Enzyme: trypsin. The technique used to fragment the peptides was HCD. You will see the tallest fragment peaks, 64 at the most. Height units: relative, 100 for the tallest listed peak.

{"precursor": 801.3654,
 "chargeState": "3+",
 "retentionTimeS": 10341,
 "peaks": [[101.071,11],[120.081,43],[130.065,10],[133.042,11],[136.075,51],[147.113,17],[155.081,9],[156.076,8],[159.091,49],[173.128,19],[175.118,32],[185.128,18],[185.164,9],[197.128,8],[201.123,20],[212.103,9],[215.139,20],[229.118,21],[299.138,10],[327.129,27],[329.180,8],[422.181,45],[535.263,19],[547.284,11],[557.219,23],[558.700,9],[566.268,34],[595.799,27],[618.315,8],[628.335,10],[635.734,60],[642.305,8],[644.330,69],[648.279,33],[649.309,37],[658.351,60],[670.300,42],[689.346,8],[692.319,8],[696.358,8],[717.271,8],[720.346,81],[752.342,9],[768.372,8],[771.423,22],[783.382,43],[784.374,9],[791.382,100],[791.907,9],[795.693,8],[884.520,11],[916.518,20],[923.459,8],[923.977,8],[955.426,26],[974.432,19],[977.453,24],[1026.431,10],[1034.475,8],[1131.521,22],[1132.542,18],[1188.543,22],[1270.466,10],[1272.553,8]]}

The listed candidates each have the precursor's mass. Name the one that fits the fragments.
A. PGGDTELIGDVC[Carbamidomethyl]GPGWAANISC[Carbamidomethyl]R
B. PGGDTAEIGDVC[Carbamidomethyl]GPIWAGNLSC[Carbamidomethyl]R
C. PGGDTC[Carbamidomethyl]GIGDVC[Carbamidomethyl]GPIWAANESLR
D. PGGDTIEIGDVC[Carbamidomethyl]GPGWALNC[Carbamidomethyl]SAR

A
Matched b and y ions per candidate: 18 for A, 7 for B, 6 for C and 14 for D.

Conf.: 99%
Assignments:
175.12 → y1
422.18 → y3
535.26 → y4
649.31 → y5
720.35 → y6
791.38 → y7
977.45 → y8
1034.48 → y9
1131.52 → y10
566.27 → y10++
1188.54 → y11
155.08 → b2
212.10 → b3
327.13 → b4
557.22 → b6
670.30 → b7
783.38 → b8
955.43 → b10
642.31 → a7
795.69 → p-NH3+++
173.13 → internal IS-CO
201.12 → internal IS
133.04 → immonium C(cam)
159.09 → immonium W